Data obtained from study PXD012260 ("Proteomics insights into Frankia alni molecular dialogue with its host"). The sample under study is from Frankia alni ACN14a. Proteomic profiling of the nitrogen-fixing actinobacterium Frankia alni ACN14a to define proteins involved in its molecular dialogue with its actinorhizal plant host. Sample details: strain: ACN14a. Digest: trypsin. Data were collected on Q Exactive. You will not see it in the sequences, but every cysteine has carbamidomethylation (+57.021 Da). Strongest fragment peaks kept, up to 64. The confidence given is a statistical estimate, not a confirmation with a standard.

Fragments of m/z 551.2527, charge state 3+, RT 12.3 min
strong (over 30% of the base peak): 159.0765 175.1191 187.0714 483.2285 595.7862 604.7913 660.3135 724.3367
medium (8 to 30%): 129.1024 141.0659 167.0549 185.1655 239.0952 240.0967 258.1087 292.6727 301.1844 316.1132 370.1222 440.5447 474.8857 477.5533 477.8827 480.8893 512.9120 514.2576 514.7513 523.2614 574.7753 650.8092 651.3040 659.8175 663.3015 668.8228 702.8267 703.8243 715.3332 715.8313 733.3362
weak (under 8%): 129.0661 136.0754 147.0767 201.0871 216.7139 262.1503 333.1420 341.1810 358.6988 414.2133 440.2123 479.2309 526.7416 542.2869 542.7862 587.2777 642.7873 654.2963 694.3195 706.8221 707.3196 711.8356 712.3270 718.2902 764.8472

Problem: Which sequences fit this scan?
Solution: DAEQYAEEDRNRR (0.99)

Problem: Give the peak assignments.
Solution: a2 = 159.08; y1 = 175.12; b2 = 187.07; y9-H2O^2 = 595.79; y10-NH3^2 = 660.31; y9^2 = 604.79; y11-H2O^2 = 724.34; EQ-H2O internal = 240.10; y10-H2O^2 = 659.82; y4^2 = 301.18; y8^2 = 523.26; y8-H2O^2 = 514.26; y10^2 = 668.82; y11^2 = 733.34; y8-NH3^2 = 514.75; b3 = 316.11; y12^3 = 512.91; y4-NH3^2 = 292.67; EQ internal = 258.11; y5^2 = 358.70; y7-NH3^2 = 479.23; imm Y = 136.08; y6-H2O^2 = 414.21; AE internal = 201.09